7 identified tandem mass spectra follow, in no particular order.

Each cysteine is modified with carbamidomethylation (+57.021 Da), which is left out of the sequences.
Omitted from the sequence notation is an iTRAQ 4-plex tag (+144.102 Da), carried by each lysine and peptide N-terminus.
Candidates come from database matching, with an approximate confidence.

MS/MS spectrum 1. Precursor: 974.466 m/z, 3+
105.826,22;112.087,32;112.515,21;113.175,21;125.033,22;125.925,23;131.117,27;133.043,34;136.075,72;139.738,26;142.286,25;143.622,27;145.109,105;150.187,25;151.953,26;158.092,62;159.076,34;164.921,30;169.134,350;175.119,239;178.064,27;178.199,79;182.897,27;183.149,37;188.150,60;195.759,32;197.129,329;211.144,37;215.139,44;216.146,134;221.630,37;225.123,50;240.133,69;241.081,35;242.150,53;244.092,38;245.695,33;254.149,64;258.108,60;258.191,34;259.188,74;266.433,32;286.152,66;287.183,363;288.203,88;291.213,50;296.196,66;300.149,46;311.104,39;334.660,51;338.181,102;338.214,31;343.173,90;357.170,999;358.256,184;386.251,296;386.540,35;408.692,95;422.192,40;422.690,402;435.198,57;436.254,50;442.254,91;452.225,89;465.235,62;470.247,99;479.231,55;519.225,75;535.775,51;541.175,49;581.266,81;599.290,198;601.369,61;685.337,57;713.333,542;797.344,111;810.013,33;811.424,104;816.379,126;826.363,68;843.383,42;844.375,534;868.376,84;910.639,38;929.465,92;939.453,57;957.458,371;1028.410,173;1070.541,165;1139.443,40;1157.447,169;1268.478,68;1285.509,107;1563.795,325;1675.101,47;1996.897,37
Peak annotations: 175.119 = y1 +R, 338.181 = y2 +Y, 452.225 = y3 +N, 581.266 = y4 +E, 797.344 = y6 +SE, 868.376 = y7 +A, 1028.410 = y8 +C, 1157.447 = y9 +E, 1285.509 = y10 +Q, 470.247 = b3 +TSH, 599.290 = b4 +E, 300.149 = b4^2, 713.333 = b5 +N, 357.170 = b5^2, 844.375 = b6 +M, 422.690 = b6^2, 957.458 = b7 +L, 479.231 = b7^2, 1070.541 = b8 +I, 535.775 = b8^2, 158.092 = y1-NH3, 435.198 = y3-NH3, 1139.443 = y9-H2O, 1268.478 = y10-NH3, 826.363 = b6-H2O, 939.453 = b7-H2O, 442.254 = a3, 685.337 = a5, 816.379 = a6, 929.465 = a7, 159.076 = internal GT, 169.134 = internal PV-CO, 183.149 = internal IP-CO, 197.129 = internal PV, 211.144 = internal IP, 215.139 = internal TL, 242.150 = internal LQ, 244.092 = internal EN, 258.108 = internal QE, 296.196 = internal PVV, 112.087 = R-NH3 immonium, 133.043 = C(cam) immonium, 136.075 = Y immonium, 145.109 = tag ion
Putative peptide: TSHENMLIPVVGTLQECASEENYR - 0.99
Intensity explained: 66%; Cleavages seen: 15 of 23; Source protein: Outer dynein arm-docking complex subunit 2 (Odad2, B2RY50)

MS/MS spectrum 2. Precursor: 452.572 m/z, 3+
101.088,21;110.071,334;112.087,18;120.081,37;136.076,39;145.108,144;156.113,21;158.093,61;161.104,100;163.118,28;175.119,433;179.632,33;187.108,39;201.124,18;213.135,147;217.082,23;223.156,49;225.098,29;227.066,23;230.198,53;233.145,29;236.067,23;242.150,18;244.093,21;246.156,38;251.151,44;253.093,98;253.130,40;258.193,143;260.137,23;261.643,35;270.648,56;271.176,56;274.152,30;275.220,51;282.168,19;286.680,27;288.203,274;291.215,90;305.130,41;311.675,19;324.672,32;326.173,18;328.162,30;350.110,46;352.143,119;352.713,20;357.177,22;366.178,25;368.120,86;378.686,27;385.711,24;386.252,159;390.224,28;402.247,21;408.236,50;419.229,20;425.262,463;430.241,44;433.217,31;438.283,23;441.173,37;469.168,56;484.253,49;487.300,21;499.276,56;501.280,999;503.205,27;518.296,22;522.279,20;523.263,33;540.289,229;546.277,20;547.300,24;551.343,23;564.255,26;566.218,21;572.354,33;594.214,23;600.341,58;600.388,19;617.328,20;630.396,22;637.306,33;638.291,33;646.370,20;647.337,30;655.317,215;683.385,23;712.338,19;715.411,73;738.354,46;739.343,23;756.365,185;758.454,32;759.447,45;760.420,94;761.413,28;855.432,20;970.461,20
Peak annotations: 175.119 = y1 +R, 288.203 = y2 +I, 425.262 = y3 +H, 213.135 = y3^2, 540.289 = y4 +D, 270.648 = y4^2, 655.317 = y5 +D, 328.162 = y5^2, 756.365 = y6 +T, 378.686 = y6^2, 855.432 = y7 +V, 970.461 = y8 +D, 258.193 = b1 +L, 386.252 = b2 +Q, 501.280 = b3 +D, 158.093 = y1-NH3, 271.176 = y2-NH3, 408.236 = y3-NH3, 522.279 = y4-H2O, 523.263 = y4-NH3, 261.643 = y4-H2O^2, 637.306 = y5-H2O, 638.291 = y5-NH3, 738.354 = y6-H2O, 739.343 = y6-NH3, 484.253 = b3-NH3, 683.385 = b5-H2O, 230.198 = a1, 201.124 = internal VT, 217.082 = internal TD, 223.156 = internal HI-CO, 225.098 = internal DH-CO, 244.093 = internal QD, 251.151 = internal HI, 253.093 = internal DH, 366.178 = internal DHI, 368.120 = internal DDH, 469.168 = internal TDDH, 110.071 = H immonium, 112.087 = R-NH3 immonium, 145.108 = tag ion
Putative peptide: LQDVTDDHIR - 0.99
Intensity explained: 71%; Cleavages seen: 9 of 9; Source protein: Flavin reductase (NADPH) (Blvrb, Q923D2)

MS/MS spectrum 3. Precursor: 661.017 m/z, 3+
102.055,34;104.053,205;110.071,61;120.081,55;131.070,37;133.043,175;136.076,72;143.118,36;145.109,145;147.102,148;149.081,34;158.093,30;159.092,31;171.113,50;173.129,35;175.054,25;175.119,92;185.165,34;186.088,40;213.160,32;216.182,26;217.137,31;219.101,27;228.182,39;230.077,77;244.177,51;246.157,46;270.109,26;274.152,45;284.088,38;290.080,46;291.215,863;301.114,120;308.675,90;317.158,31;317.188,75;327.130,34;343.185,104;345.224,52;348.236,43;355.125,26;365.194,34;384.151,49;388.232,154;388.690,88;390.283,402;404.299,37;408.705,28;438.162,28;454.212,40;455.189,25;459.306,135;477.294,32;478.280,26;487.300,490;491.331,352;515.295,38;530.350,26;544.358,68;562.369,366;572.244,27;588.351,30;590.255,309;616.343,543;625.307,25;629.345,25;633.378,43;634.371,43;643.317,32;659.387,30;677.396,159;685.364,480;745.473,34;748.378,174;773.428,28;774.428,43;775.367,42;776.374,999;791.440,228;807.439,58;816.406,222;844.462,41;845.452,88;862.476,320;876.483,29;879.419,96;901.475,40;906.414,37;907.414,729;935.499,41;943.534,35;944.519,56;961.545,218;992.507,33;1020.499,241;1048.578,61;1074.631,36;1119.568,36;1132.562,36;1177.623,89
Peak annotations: 291.215 = y1 +K, 390.283 = y2 +V, 491.331 = y3 +T, 562.369 = y4 +A, 677.396 = y5 +D, 791.440 = y6 +N, 862.476 = y7 +A, 961.545 = y8 +V, 1074.631 = y9 +I, 244.177 = b1 +V, 388.232 = b3 +SG, 487.300 = b4 +V, 616.343 = b5 +E, 776.374 = b6 +C, 907.414 = b7 +M, 1020.499 = b8 +I, 1119.568 = b9 +V, 544.358 = y4-H2O, 659.387 = y5-H2O, 773.428 = y6-H2O, 844.462 = y7-H2O, 845.452 = y7-NH3, 943.534 = y8-H2O, 944.519 = y8-NH3, 216.182 = a1, 459.306 = a4, 588.351 = a5, 748.378 = a6, 879.419 = a7, 992.507 = a8, 143.118 = internal VA-CO, 158.093 = internal AN-CO, 171.113 = internal VA, 185.165 = internal IV-CO, 186.088 = internal AN, 213.160 = internal IV, 230.077 = internal ND, 290.080 = internal EC, 301.114 = internal AND, 102.055 = E immonium, 104.053 = M immonium, 133.043 = C(cam) immonium, 145.109 = tag ion
Putative peptide: VSGVECMIVANDATVK - 0.99
Intensity explained: 70%; Cleavages seen: 14 of 15; Source protein: Methylcrotonoyl-CoA carboxylase beta chain, mitochondrial (Mccc2, Q3ULD5)

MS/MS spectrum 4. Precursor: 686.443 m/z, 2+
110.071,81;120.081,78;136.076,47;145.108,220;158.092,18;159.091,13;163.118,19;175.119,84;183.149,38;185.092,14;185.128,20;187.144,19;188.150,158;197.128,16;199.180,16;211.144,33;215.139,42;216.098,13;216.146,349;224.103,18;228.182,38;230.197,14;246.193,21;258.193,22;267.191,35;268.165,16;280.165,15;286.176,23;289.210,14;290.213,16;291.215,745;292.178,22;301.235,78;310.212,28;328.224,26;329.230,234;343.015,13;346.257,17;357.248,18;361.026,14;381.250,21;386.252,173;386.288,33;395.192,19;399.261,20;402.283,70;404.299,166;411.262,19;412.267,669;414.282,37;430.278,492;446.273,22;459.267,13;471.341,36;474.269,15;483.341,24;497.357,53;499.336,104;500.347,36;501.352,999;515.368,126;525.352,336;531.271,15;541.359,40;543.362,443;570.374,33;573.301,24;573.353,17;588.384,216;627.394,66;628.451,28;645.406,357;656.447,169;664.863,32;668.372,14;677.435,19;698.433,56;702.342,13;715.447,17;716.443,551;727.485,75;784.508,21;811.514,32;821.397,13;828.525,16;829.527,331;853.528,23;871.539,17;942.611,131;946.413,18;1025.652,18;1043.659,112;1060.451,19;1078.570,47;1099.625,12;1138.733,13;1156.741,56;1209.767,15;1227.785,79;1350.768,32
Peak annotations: 291.215 = y1 +K, 404.299 = y2 +L, 501.352 = y3 +P, 588.384 = y4 +S, 645.406 = y5 +G, 716.443 = y6 +A, 829.527 = y7 +I, 942.611 = y8 +L, 1043.659 = y9 +T, 1156.741 = y10 +L, 216.146 = b1 +A, 329.230 = b2 +L, 430.278 = b3 +T, 543.362 = b4 +L, 656.447 = b5 +I, 727.485 = b6 +A, 784.508 = b7 +G, 871.539 = b8 +S, 386.288 = y2-H2O, 483.341 = y3-H2O, 570.374 = y4-H2O, 627.394 = y5-H2O, 698.433 = y6-H2O, 811.514 = y7-H2O, 1025.652 = y9-H2O, 1138.733 = y10-H2O, 412.267 = b3-H2O, 525.352 = b4-H2O, 853.528 = b8-H2O, 188.150 = a1, 301.235 = a2, 402.283 = a3, 515.368 = a4, 628.451 = a5, 677.435 = precursor-H2O^2, 183.149 = internal PL-CO, 185.092 = internal SP, 185.128 = internal IA, 187.144 = internal LT-CO, 197.128 = internal LT-H2O, 211.144 = internal PL, 215.139 = internal LT, 216.098 = internal AGS, 310.212 = internal LTL-H2O, 328.224 = internal LTL, 399.261 = internal TLIA, 145.108 = tag ion
Putative peptide: ALTLIAGSPLK - 0.99
Intensity explained: 82%; Cleavages seen: 10 of 10; Source protein: Cullin-associated NEDD8-dissociated protein 1 (Cand1, Q6ZQ38)

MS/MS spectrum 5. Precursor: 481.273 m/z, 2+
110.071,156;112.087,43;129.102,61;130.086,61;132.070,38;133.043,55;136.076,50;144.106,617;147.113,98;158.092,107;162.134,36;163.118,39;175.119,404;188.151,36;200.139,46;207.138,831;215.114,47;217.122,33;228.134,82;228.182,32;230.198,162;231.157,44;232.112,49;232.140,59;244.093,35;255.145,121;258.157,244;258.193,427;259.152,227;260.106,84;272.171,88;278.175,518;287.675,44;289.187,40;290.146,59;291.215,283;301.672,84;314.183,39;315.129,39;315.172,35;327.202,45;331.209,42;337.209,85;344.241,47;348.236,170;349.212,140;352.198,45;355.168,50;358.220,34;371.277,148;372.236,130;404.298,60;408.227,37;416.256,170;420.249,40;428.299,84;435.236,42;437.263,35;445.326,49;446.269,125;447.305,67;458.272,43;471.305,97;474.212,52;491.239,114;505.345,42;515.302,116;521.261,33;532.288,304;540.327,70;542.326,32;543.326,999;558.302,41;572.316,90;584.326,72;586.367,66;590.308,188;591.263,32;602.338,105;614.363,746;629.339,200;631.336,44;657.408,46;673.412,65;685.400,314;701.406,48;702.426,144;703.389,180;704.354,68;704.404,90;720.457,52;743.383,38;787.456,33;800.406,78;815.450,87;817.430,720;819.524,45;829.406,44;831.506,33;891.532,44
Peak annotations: 175.119 = y1 +R, 232.140 = y2 +G, 331.209 = y3 +V, 491.239 = y4 +C, 590.308 = y5 +V, 703.389 = y6 +I, 352.198 = y6^2, 259.152 = b1 +N, 372.236 = b2 +I, 471.305 = b3 +V, 631.336 = b4 +C, 158.092 = y1-NH3, 215.114 = y2-NH3, 314.183 = y3-NH3, 474.212 = y4-NH3, 231.157 = a1, 344.241 = a2, 112.087 = R-NH3 immonium, 133.043 = C(cam) immonium
Putative peptide: NIVCVGR - 0.90
Intensity explained: 15%; Cleavages seen: 6 of 6; Source protein: Oxaloacetate tautomerase FAHD1, mitochondrial (Fahd1, Q8R0F8)

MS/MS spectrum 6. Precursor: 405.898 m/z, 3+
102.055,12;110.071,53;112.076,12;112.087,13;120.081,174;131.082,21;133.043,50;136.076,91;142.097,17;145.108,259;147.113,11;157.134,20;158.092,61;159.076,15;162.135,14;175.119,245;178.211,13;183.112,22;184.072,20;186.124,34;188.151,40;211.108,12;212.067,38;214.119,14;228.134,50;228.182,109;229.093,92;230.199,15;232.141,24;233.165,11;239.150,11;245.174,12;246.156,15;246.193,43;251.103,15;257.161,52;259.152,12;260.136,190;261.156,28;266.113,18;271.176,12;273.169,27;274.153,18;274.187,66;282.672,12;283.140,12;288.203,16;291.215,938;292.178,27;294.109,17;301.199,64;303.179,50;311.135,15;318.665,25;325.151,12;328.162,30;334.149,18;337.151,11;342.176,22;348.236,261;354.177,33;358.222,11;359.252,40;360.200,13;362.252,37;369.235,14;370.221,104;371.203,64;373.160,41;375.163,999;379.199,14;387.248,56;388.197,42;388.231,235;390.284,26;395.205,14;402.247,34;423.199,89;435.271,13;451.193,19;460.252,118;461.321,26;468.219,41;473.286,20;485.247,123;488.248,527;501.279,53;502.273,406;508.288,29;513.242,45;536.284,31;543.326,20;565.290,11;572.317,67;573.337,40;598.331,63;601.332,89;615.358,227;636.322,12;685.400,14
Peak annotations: 175.119 = y1 +R, 274.187 = y2 +V, 388.231 = y3 +N, 502.273 = y4 +N, 615.358 = y5 +L, 260.136 = b1 +D, 375.163 = b2 +D, 488.248 = b3 +L, 601.332 = b4 +L, 158.092 = y1-NH3, 257.161 = y2-NH3, 370.221 = y3-H2O, 371.203 = y3-NH3, 485.247 = y4-NH3, 598.331 = y5-NH3, 232.141 = a1, 460.252 = a3, 573.337 = a4, 186.124 = internal NV-CO, 214.119 = internal NV, 228.134 = internal LN, 229.093 = internal NN, 328.162 = internal NNV, 342.176 = internal LNN, 112.087 = R-NH3 immonium, 145.108 = tag ion
Putative peptide: DDLLLNNVR - 0.99
Intensity explained: 56%; Cleavages seen: 8 of 8; Source protein: ATP-dependent (S)-NAD(P)H-hydrate dehydratase (Naxd, Q9CZ42)

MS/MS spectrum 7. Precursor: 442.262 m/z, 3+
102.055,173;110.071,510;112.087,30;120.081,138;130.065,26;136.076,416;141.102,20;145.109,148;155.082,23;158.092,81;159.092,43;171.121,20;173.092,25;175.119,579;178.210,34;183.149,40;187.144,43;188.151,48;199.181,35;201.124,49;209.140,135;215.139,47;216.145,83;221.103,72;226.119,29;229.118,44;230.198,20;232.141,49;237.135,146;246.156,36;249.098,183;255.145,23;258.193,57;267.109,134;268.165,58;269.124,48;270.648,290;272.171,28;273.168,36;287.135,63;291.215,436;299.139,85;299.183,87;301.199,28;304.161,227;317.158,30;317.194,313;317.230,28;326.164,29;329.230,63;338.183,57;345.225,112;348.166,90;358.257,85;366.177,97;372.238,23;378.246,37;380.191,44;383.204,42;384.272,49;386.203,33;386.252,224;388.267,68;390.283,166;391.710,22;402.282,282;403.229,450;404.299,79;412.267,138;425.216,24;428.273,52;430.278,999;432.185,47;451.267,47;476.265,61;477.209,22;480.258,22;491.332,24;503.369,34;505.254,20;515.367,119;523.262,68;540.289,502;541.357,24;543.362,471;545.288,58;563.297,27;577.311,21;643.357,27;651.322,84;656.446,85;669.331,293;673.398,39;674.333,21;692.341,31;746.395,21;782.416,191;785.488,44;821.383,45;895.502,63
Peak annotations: 175.119 = y1 +R, 304.161 = y2 +E, 403.229 = y3 +V, 540.289 = y4 +H, 270.648 = y4^2, 669.331 = y5 +E, 782.416 = y6 +L, 391.710 = y6^2, 895.502 = y7 +L, 216.145 = b1 +A, 317.194 = b2 +T, 430.278 = b3 +L, 543.362 = b4 +L, 656.446 = b5 +L, 785.488 = b6 +E, 158.092 = y1-NH3, 287.135 = y2-NH3, 386.203 = y3-NH3, 523.262 = y4-NH3, 651.322 = y5-H2O, 326.164 = y5-H2O^2, 299.183 = b2-H2O, 412.267 = b3-H2O, 188.151 = a1, 402.282 = a3, 515.367 = a4, 187.144 = internal TL-CO, 201.124 = internal VE-CO, 209.140 = internal HV-CO, 215.139 = internal TL, 229.118 = internal VE, 237.135 = internal HV, 249.098 = internal EH-H2O, 267.109 = internal EH, 348.166 = internal EHV-H2O, 366.177 = internal EHV, 380.191 = internal LEH, 102.055 = E immonium, 110.071 = H immonium, 112.087 = R-NH3 immonium, 145.109 = tag ion
Putative peptide: ATLLLEHVER - 0.99
Intensity explained: 68%; Cleavages seen: 9 of 9; Source protein: Long-chain-fatty-acid--CoA ligase 6 (Acsl6, Q91WC3)

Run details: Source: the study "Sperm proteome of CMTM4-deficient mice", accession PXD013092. Sample species: Mus musculus. The sample: material: sperm; itraq mix: Cmtm4 knockout and wild type. Protease: trypsin. Which instrument? Q Exactive.